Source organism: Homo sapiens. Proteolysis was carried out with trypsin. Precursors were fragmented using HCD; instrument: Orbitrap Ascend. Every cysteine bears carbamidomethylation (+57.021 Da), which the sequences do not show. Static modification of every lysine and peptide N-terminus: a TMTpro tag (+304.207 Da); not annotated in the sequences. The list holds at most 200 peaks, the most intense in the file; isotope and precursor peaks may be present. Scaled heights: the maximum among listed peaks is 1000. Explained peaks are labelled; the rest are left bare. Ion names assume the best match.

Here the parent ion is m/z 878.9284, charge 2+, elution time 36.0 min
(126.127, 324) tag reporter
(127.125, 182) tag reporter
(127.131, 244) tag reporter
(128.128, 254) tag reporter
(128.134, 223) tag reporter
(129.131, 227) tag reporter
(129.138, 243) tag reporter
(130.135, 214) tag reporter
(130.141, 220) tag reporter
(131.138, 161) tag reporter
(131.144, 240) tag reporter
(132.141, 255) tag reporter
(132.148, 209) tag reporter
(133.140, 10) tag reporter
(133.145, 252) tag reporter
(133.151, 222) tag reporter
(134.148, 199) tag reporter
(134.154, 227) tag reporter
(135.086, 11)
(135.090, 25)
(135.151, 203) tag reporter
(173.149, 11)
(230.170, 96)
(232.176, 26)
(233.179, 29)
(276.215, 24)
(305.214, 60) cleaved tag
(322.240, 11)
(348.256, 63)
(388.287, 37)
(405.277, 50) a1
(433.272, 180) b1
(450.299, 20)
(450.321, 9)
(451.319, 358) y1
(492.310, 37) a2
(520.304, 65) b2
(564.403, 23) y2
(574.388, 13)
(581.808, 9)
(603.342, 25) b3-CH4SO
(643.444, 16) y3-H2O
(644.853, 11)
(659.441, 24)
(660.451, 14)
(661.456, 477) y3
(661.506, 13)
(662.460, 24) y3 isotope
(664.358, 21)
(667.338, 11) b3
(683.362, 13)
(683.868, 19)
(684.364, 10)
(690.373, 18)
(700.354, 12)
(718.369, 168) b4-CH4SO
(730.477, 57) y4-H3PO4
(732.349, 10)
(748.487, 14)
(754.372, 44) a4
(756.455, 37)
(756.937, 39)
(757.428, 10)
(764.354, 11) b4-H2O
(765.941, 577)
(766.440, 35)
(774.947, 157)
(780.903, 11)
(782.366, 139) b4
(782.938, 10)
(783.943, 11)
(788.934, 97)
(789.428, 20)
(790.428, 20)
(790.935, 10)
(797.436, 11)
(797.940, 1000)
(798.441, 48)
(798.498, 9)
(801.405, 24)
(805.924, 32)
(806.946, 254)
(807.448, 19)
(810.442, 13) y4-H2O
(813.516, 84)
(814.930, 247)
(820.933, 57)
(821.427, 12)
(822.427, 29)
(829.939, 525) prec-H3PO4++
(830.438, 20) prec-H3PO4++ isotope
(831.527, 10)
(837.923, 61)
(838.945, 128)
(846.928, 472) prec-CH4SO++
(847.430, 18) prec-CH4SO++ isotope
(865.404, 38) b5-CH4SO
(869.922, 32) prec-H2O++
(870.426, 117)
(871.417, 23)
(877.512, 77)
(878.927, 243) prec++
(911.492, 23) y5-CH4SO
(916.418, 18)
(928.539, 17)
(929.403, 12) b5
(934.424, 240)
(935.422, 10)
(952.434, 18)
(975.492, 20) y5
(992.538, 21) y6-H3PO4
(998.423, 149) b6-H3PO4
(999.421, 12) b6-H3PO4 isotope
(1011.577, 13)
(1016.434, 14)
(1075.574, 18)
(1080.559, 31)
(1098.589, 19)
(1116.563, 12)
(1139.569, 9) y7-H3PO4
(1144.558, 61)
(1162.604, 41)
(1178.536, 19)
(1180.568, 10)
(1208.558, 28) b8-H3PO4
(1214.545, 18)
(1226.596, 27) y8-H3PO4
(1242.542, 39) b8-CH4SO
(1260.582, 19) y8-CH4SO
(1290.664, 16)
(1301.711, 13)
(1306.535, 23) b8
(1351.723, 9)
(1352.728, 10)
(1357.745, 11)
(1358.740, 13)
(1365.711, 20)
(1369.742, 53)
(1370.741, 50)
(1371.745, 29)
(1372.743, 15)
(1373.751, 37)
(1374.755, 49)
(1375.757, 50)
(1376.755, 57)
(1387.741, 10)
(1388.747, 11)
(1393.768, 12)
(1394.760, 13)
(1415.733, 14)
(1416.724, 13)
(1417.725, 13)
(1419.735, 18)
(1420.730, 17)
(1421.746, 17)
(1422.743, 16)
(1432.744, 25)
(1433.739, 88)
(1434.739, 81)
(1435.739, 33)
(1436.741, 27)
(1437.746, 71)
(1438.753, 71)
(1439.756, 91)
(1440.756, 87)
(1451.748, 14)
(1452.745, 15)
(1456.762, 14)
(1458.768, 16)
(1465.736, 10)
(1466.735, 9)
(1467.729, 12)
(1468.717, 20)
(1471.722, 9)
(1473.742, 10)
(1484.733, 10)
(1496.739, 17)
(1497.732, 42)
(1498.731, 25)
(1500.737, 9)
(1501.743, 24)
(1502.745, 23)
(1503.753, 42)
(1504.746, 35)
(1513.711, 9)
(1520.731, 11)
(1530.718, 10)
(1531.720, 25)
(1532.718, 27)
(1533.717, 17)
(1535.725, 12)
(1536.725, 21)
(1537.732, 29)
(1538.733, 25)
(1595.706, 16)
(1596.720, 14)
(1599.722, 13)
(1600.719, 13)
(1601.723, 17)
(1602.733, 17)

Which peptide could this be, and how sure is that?
- QSM(ox)DM(ox)S(ph)PIK [99%]

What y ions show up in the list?
y1, y2, y3 and y5.